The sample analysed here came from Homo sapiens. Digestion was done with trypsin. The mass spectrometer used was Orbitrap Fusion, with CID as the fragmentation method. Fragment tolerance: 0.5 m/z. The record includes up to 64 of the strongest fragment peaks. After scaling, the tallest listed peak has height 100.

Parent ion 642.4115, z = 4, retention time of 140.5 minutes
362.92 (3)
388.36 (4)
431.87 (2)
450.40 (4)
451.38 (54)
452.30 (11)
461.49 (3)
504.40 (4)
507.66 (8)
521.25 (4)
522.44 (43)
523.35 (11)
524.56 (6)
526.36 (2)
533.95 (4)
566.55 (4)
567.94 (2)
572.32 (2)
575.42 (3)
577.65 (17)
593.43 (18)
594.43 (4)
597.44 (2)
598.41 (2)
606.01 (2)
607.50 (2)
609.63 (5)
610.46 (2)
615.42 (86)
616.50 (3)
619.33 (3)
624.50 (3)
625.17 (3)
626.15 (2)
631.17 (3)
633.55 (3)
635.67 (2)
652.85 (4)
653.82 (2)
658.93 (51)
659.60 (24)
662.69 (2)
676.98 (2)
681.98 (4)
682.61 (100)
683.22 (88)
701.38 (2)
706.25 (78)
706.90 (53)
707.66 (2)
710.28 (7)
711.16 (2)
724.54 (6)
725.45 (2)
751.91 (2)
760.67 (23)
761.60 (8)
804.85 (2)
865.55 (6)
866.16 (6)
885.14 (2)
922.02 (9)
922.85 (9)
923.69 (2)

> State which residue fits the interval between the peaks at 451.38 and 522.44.
The residue mass of alanine (A) is 71.04, which matches the gap of 71.06.

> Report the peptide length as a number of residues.
16 amino acid residues.

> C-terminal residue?
Lysine, written K.

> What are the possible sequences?
(tmtpro)-LAK(tmtpro)PLSSLTPLIMAAK(tmtpro) - 0.99

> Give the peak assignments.
451.38 (y_1) | 452.30 (y_1 iso1) | 504.40 (y_2-H2O) | 522.44 (y_2) | 523.35 (y_2 iso1) | 593.43 (y_3) | 594.43 (y_3 iso1) | 724.54 (y_4) | 725.45 (y_4 iso1) | 760.67 (b_9++) | 922.02 (b_12++)

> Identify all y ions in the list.
y1, y2, y3 and y4.